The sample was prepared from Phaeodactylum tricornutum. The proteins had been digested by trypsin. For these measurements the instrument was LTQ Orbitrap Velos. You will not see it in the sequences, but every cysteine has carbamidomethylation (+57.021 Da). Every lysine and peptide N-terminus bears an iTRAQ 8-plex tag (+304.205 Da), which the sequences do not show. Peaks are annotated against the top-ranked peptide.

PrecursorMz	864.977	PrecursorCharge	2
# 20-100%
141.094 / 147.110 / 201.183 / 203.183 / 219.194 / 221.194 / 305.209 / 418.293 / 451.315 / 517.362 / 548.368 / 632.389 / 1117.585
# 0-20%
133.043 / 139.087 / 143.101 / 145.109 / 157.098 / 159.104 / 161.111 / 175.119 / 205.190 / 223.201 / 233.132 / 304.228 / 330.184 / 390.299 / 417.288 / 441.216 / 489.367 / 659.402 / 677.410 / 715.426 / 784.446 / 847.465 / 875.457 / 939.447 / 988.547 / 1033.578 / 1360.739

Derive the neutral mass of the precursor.
First m/z − 1.00728, then × 2: 1727.939 Da.

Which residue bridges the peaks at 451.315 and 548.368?
For a gap of 97.053, the match is proline (P), with residue mass 97.053.

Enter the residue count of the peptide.
Residue count: 9.

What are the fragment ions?
- 133.043: imm. C(cam)
- 305.209: whole tag
- 390.299: a1
- 418.293: b1
- 451.315: y1
- 489.367: a2
- 517.362: b2
- 548.368: y2
- 632.389: b3
- 659.402: y3-H2O
- 677.410: y3
- 715.426: b4-CH4SO
- 875.457: b5-CH4SO
- 939.447: b5
- 1117.585: b7-CH4SO

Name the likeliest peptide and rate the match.
LVDM[+15.9949]CIEPK (99%)

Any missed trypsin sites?
The peptide contains none.

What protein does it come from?
Oxygen-evolving enhancer protein 1 (PsbO, Q84XB9), residues 101 to 109; the same sequence is also encoded elsewhere (other genes: 1).